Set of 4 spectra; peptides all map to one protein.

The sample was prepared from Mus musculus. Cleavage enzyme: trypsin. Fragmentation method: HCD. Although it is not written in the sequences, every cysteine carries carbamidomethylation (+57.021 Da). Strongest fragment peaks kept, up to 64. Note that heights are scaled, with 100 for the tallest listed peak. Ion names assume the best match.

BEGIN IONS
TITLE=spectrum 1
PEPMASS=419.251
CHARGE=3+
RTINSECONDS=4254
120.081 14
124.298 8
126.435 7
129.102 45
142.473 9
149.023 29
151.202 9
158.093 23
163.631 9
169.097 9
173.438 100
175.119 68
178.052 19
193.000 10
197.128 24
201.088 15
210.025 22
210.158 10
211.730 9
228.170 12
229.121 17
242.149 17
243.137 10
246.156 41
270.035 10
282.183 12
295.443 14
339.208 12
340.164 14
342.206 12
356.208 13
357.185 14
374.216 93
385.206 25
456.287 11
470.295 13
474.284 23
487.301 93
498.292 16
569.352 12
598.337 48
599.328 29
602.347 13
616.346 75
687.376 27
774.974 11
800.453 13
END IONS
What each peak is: 158.093 (y1-NH3), 175.119 (y1), 201.088 (internal-AE), 210.158 (b2-H2O), 228.170 (b2), 229.121 (internal-VE), 242.149 (internal-LQ), 243.137 (internal-EL), 246.156 (y2), 342.206 (internal-VEL), 356.208 (y3-H2O), 357.185 (y3-NH3), 374.216 (y3), 456.287 (b4), 470.295 (internal-KVEL), 487.301 (y4), 598.337 (y5-H2O), 616.346 (y5), 687.376 (y6), 800.453 (y7)
Shortlist:
1. VKVELAELQAR | 98%

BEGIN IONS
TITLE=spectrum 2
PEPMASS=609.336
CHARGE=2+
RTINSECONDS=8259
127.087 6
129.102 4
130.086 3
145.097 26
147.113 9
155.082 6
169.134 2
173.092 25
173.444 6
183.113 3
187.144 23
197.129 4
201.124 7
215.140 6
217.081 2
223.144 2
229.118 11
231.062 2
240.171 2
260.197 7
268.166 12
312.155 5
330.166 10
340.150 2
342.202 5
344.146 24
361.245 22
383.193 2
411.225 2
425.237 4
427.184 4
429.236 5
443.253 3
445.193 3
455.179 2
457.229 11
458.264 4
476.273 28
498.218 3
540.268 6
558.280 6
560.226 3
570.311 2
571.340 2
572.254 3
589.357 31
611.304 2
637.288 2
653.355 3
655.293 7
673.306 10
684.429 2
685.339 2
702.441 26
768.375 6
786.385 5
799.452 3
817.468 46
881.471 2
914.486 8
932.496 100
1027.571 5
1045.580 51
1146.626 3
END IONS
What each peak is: 129.102 (y1-H2O), 130.086 (y1-NH3), 145.097 (a2), 147.113 (y1), 155.082 (b2-H2O), 173.092 (b2), 187.144 (internal-TL-CO), 197.129 (internal-TL-H2O), 201.124 (internal-LD-CO), 215.140 (internal-TL), 217.081 (internal-DT), 229.118 (internal-LD), 231.062 (internal-DD), 260.197 (y2), 268.166 (b3-H2O), 312.155 (internal-TLD-H2O), 330.166 (internal-TLD), 342.202 (internal-DLL), 344.146 (internal-LDD), 361.245 (y3), 383.193 (b4-H2O), 443.253 (internal-LLDT), 445.193 (internal-TLDD), 457.229 (internal-LDDL), 458.264 (y4-H2O), 476.273 (y4), 498.218 (b5-H2O), 589.357 (y5), 611.304 (b6-H2O), 684.429 (y6-H2O), 702.441 (y6), 799.452 (y7-H2O), 817.468 (y7), 914.486 (y8-H2O), 932.496 (y8), 1027.571 (y9-H2O), 1045.580 (y9), 1146.626 (y10)
Shortlist:
1. ATLDDLLDTLK | 99%

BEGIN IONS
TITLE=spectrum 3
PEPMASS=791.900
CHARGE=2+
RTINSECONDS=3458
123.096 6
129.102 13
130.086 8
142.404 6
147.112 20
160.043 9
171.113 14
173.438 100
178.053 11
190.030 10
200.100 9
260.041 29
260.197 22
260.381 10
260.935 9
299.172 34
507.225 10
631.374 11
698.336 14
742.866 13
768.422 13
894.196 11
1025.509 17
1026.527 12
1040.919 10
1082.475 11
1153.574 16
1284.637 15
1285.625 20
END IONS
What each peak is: 129.102 (y1-H2O), 130.086 (y1-NH3), 147.112 (y1), 171.113 (b2), 260.197 (y2), 299.172 (b3), 631.374 (y5), 698.336 (y11-NH3^2), 768.422 (y6), 1025.509 (y8), 1153.574 (y9), 1284.637 (y10)
Shortlist:
1. VAQMQEQHELEIK | 99%

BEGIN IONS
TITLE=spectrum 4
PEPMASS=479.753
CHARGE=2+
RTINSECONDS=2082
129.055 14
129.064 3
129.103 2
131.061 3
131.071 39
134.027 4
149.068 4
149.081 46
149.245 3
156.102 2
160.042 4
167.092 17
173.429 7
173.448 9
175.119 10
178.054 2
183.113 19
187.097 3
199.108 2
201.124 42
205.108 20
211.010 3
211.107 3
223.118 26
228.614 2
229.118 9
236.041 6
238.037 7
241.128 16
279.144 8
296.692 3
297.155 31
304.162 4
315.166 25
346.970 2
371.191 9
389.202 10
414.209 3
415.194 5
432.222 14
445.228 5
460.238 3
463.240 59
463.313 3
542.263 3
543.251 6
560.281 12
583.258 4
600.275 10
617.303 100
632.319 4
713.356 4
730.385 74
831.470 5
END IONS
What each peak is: 175.119 (y1), 201.124 (a2), 211.107 (b2-H2O), 229.118 (b2), 304.162 (y2), 414.209 (y3-H2O), 415.194 (y3-NH3), 432.222 (y3), 542.263 (y4-H2O), 543.251 (y4-NH3), 560.281 (y4), 600.275 (y5-NH3), 617.303 (y5), 713.356 (y6-NH3), 730.385 (y6)
Shortlist:
1. EVLGQQER | 99%

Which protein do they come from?
Centrosomal protein of 131 kDa (Cep131, Q62036).

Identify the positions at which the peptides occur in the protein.
ATLDDLLDTLK (440-450), VAQMQEQHELEIK (643-655), EVLGQQER (741-748), VKVELAELQAR (995-1005).

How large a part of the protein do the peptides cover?
43 of 1060 residues; coverage 4%.